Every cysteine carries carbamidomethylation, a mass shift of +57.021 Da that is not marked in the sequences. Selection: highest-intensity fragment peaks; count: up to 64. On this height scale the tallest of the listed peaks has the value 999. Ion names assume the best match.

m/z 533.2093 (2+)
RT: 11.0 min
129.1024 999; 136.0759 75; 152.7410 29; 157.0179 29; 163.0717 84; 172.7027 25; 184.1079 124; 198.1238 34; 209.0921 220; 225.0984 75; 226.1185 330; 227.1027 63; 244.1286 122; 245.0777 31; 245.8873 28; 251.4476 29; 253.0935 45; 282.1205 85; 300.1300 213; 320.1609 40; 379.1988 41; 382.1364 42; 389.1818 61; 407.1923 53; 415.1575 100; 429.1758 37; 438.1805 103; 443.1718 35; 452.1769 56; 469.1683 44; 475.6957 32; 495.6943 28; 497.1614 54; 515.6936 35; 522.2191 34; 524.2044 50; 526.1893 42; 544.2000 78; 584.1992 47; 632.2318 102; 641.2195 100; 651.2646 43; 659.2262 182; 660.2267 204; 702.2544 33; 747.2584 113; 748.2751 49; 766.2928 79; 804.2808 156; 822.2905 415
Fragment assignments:
Imm-Y	136.0759
y2+	163.0717
int HS	225.0984
b2-H2O+	226.1185
b2-NH3+	227.1027
b2+	244.1286
int DE	245.0777
int DH	253.0935
y3-H2O+	282.1205
y3+	300.1300
a3+	379.1988
int EDH	382.1364
b3-H2O+	389.1818
b3+	407.1923
y4+	415.1575
b7-H2O++	443.1718
b7++	452.1769
int EDHS	469.1683
y8++	475.6957
b8++	495.6943
int DEDH	497.1614
b4+	522.2191
precursor-H2O++	524.2044
y5-H2O+	526.1893
y5+	544.2000
y6-H2O+	641.2195
b5+	651.2646
y6+	659.2262
b6-H2O+	748.2751
b6+	766.2928
y7-H2O+	804.2808
y7+	822.2905
Rank 1: DKYDEDHSG - 0.99
Bond coverage: 8 of 8
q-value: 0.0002

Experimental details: The protein sample was treated with Asp-N for digestion. Precursors were fragmented using HCD; instrument: Orbitrap Exploris 480.